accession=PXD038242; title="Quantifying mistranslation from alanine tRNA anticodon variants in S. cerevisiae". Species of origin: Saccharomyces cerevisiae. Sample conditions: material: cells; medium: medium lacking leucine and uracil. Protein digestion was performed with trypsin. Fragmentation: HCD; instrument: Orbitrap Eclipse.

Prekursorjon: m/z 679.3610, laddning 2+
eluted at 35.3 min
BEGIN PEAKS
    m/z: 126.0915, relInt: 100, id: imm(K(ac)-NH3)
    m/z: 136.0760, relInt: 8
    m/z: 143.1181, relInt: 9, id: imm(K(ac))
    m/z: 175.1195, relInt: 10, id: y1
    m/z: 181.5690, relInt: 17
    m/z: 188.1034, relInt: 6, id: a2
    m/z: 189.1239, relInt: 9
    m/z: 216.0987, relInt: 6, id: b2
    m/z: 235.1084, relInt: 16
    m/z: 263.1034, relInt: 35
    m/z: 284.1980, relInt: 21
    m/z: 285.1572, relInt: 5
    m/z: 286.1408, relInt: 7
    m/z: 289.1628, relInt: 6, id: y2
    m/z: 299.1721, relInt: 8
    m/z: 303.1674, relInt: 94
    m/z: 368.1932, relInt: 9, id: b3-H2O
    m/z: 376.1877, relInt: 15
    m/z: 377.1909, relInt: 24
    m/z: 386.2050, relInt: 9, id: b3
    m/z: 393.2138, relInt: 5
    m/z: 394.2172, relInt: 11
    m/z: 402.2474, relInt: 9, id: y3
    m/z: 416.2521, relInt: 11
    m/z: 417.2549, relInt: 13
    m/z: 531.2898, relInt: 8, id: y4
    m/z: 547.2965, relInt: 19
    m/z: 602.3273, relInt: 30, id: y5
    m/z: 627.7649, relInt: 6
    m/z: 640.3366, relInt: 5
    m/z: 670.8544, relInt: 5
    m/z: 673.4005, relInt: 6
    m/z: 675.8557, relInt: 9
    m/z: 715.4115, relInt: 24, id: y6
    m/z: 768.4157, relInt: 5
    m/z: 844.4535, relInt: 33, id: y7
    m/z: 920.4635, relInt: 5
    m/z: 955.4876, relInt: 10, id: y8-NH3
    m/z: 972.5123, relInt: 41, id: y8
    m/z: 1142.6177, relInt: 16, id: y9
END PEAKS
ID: NTK(ac)QEIAEINR
Posterior probability: 0.99
Elemental formula: C56H96N18O21
Share of listed intensity explained: 48%
Backbone bonds with an ion: 9 of 10
Precursor neutral mass: 1356.707 Da